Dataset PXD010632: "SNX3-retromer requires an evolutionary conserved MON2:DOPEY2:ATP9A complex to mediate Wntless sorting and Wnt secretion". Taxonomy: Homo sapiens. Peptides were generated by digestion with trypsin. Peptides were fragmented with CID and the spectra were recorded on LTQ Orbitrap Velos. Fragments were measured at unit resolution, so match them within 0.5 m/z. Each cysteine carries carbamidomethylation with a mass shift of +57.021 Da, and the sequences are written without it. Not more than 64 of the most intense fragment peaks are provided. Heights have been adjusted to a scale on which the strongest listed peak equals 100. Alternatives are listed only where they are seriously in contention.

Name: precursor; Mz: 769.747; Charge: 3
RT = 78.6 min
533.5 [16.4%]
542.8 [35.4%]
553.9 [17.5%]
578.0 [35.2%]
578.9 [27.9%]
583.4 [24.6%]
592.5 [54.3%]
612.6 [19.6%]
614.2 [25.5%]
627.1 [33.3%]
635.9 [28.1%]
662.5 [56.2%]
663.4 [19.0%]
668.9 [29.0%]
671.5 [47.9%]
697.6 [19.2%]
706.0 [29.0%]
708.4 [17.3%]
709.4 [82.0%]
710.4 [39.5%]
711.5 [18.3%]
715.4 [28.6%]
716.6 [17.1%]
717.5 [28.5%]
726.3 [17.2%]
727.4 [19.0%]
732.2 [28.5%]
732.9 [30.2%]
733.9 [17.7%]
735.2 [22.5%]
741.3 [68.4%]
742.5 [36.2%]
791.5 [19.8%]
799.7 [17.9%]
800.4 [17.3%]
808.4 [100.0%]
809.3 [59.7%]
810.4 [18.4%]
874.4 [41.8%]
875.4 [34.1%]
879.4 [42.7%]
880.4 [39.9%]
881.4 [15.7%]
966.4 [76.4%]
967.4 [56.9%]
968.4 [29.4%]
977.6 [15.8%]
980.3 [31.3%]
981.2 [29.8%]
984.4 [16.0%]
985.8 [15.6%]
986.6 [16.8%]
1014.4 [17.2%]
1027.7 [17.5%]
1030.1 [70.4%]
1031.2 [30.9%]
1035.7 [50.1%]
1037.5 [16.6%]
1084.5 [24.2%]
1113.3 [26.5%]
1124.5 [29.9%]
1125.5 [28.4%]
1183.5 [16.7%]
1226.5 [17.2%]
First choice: SVDNR[Label:13C(6)]PQAPLVSASAVNEEVSK[Label:2H(4)], very high, 99%
Mods: a heavy SILAC label on R5 and a SILAC label on K22 | Theoretical neutral mass: 2306.2111 Da | Bonds covered: 10 of 21 | Source protein: Brefeldin A-inhibited guanine nucleotide-exchange protein 1 (ARFGEF1, Q9Y6D6) | Position in protein: 1580-1601
Interpreted peaks:
b10++	542.8
b11-H2O++	583.4
b11++	592.5
y12++	612.6
b12++	635.9
y13++	668.9
b13++	671.5
y6	709.4
y6 M+1	710.4
y14++	717.5
b16++	800.4
y7	808.4
y7 M+1	809.3
b8	874.4
y8	879.4
y9	966.4
y9 M+1	967.4
b20++	1035.7
y10	1037.5
b10	1084.5
y11	1124.5